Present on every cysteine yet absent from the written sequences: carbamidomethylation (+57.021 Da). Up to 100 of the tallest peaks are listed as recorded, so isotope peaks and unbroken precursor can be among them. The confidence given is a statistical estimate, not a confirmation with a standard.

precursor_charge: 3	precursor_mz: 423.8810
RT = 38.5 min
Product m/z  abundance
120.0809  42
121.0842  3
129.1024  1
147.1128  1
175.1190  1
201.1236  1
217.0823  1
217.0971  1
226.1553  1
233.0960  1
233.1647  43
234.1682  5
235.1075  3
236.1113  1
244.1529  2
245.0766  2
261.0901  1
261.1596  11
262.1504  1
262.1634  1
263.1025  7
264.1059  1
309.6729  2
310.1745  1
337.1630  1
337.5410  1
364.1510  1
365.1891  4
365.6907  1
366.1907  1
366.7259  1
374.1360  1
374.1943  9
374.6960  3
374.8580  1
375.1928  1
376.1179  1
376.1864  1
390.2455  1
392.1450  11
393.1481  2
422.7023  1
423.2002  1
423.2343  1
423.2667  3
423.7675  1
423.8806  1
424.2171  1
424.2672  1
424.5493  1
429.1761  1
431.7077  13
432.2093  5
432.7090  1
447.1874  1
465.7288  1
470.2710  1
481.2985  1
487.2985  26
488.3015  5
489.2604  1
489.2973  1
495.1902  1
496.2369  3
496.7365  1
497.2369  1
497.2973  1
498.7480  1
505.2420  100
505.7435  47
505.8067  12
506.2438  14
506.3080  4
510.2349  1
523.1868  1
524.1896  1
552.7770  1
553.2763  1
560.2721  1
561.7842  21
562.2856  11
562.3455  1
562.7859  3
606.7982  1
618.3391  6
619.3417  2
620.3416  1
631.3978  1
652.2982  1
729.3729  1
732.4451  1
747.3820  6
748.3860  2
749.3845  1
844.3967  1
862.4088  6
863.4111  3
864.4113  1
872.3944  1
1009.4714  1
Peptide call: FLFDEMPKSR (confidence 99%)
Formula: C58H88N14O16S
Calculated mass: 1268.6223 Da
Precursor error: -0.9 ppm
Bond coverage: 9 of 9
Observed mass: 1268.621 Da
Order not fixed by the main ion series: none
Fragment annotation: imm F = 120.0809, imm F+i = 121.0842, y1 = 175.1190, int DE-28 = 217.0823, int PK = 226.1553, int EM-28 = 233.0960, a2 = 233.1647, a2+i = 234.1682, int FD-28 = 235.1075, int FD-28+i = 236.1113, y4^2 = 244.1529, int DE = 245.0766, int EM = 261.0901, b2 = 261.1596, y2 = 262.1504, b2+i = 262.1634, int FD = 263.1025, int FD+i = 264.1059, y5^2 = 309.6729, y5^2+i = 310.1745, y8^3 = 337.1630, y6-18^2 = 365.1891, y6-18^2+i = 365.6907, y6-18^2+2i = 366.1907, int FDE-18 = 374.1360, y6^2 = 374.1943, y6^2+i = 374.6960, y9^3 = 374.8580, int DEM = 376.1179, int LFD = 376.1864, y3 = 390.2455, int FDE = 392.1450, int FDE+i = 393.1481, parent^3 = 423.8806, parent^3+i = 424.2171, parent^3+2i = 424.5493, y7^2 = 431.7077, y7^2+i = 432.2093, y7^2+2i = 432.7090, y4-17 = 470.2710, y4 = 487.2985, y4+i = 488.3015, b8-17^2 = 496.2369, b8-17^2+i = 496.7365, b8-17^2+2i = 497.2369, y8^2 = 505.2420, y8^2+i = 505.7435, y8^2+2i = 506.2438, int FDEM = 523.1868, int FDEM+i = 524.1896, y9-18^2 = 552.7770, y9-18^2+i = 553.2763, y9^2 = 561.7842, y9^2+i = 562.2856, y9^2+2i = 562.7859, y5 = 618.3391, y5+i = 619.3417, y5+2i = 620.3416, b5 = 652.2982, y6-18 = 729.3729, y6 = 747.3820, y6+i = 748.3860, y6+2i = 749.3845, y7-18 = 844.3967, y7 = 862.4088, y7+i = 863.4111, y7+2i = 864.4113, y8 = 1009.4714

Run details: Sample conditions: run type: standard. These are HCD spectra. These are synthetic peptides, not a digest.